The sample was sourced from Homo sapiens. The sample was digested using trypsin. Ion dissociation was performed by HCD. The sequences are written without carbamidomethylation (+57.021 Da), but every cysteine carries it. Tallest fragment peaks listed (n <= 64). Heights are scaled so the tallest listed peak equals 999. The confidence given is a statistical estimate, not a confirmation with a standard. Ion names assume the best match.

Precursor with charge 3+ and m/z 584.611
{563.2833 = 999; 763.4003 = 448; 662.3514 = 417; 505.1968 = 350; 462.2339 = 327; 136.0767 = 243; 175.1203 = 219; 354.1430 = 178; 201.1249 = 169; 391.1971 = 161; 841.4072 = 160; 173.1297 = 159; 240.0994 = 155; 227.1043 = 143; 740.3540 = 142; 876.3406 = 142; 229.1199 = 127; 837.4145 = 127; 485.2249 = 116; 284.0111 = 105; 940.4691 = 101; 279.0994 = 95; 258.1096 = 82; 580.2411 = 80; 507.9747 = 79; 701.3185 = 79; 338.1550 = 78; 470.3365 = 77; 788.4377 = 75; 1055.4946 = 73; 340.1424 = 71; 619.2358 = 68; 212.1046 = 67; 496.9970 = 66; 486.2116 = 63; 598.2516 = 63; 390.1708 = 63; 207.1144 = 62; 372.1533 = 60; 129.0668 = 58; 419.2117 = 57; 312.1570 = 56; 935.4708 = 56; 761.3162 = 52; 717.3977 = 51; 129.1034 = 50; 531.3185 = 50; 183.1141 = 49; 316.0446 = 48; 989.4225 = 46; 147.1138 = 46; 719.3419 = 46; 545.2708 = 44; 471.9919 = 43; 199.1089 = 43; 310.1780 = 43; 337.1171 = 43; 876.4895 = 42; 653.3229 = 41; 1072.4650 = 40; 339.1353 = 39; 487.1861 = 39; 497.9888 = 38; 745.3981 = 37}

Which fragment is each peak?
- 175.12: y1 +R
- 391.20: y3 +TD
- 462.23: y4 +A
- 563.28: y5 +T
- 662.35: y6 +V
- 763.40: y7 +T
- 876.49: y8 +I
- 258.11: b2 +EQ
- 372.15: b3 +N
- 598.25: b5 +PE
- 761.32: b6 +Y
- 876.34: b7 +N[+0.9840]
- 989.42: b8 +I
- 545.27: y5-H2O
- 240.10: b2-H2O
- 354.14: b3-H2O
- 580.24: b5-H2O
- 1072.47: b9-H2O
- 173.13: int TV-CO
- 183.11: int TV-H2O
- 199.11: int PE-CO
- 201.12: int TV
- 212.10: int NP
- 227.10: int PE
- 229.12: int N[+0.9840]I
- 279.10: int YN[+0.9840]
- 390.17: int PEY
- 505.20: int PEYN[+0.9840]
- 136.08: imm Y

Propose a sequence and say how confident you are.
EQNPEYN[+0.9840]ITVTATDR (prob. 0.99)

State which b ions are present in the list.
b2, b3, b5, b6, b7 and b8.

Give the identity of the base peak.
Ion y5 is the peak at m/z 563.2833: the last 5 residues (TATDR), charge 1+.

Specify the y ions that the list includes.
y1, y3, y4, y5, y6, y7 and y8.

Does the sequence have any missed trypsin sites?
The peptide contains none.